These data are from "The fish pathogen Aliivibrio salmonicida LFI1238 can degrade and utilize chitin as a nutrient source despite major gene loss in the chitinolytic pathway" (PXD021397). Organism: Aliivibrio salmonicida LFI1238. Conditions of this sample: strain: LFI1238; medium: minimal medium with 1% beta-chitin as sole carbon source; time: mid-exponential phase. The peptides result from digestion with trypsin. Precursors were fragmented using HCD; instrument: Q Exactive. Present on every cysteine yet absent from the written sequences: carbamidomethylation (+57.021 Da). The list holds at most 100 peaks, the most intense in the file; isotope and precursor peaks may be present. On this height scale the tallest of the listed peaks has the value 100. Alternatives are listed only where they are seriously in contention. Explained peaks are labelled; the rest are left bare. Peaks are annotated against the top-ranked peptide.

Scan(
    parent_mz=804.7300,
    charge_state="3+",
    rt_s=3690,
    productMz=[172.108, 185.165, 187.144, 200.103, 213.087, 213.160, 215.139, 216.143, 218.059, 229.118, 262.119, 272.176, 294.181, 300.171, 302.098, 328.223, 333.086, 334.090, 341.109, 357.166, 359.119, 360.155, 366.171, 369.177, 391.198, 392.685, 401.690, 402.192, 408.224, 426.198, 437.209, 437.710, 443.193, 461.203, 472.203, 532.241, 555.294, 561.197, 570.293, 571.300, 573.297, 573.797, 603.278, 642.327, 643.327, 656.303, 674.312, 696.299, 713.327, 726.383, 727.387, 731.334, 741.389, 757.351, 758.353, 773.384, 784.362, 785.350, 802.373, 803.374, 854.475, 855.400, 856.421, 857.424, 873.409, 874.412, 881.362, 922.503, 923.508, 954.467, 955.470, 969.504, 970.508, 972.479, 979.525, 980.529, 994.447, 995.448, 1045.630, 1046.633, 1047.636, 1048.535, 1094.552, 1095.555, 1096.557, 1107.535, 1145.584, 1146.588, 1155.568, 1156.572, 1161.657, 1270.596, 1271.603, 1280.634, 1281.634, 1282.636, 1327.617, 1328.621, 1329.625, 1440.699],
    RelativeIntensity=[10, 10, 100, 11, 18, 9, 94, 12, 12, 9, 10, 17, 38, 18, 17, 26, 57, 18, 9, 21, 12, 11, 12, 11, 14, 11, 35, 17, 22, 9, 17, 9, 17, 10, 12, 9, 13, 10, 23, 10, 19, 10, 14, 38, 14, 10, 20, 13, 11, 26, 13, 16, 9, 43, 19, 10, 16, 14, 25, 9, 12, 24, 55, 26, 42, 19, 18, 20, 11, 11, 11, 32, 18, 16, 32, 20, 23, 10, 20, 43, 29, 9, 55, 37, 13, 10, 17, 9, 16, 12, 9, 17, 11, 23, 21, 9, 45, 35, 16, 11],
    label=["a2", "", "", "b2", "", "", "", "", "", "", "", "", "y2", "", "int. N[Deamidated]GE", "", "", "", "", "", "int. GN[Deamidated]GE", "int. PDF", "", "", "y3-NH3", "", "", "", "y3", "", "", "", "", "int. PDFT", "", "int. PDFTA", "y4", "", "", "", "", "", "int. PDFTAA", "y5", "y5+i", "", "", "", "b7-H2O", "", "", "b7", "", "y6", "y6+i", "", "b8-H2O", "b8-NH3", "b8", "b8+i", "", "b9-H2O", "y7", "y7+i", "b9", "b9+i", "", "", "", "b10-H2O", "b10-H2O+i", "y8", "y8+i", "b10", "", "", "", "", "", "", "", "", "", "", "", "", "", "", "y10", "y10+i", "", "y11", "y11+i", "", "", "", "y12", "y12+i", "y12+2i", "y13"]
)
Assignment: QAPDFTAAAVLGN[Deamidated]GEIVDSFNFK
P(correct): 0.99
Modified residues: deamidation on N13 | Molecular formula: C109H162N26O36 | Mass error: +1.5 ppm | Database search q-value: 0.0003 | Protein: Thioredoxin peroxidase (VSAL_I2441, B6EK71) | Location: 7-29 | Precursor neutral mass: 2411.168 Da | Residues the ladder does not order: Q1-A2, P3-A7, G14-E15, F22-K23